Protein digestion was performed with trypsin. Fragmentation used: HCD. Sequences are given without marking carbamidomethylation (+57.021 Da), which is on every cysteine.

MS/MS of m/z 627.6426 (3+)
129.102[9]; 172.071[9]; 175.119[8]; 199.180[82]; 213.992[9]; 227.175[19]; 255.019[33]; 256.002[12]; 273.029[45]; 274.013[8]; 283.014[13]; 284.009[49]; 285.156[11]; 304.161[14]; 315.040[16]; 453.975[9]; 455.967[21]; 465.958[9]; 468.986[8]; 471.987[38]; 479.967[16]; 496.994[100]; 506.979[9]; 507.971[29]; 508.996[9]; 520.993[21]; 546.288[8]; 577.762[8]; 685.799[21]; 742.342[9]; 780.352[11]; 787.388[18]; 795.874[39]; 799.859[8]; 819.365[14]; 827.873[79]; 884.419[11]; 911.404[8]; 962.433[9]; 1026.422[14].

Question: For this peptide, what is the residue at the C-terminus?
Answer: R = arginine.

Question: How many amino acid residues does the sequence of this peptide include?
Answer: Residues: 16.

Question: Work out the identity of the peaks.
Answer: 175.12 -> y1 | 199.18 -> a2 | 227.18 -> b2 | 285.16 -> internal IGN | 304.16 -> y2 | 546.29 -> y4 | 577.76 -> y9++ | 685.80 -> y11++ | 742.34 -> y12++ | 780.35 -> y6 | 795.87 -> y14-CH4SO++ | 819.37 -> y14-NH3++ | 827.87 -> y14++ | 884.42 -> y15++ | 911.40 -> y7 | 1026.42 -> y8

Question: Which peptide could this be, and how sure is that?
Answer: LIGNLSEKDMSM(ox)LEER
Confidence: 95%
Also possible: LIGNLSEKDM(ox)SMLEER, 5%

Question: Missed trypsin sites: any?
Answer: 1 altogether: after K8.

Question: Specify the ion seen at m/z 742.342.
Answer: The ion observed at m/z 742.342 is y12++. It represents the last 12 residues (LSEKDMSMLEER), charge 2+.

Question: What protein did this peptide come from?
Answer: Cytoskeleton-associated protein 5 (CKAP5, Q14008), residues 1404 to 1419.

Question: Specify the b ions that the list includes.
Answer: b2.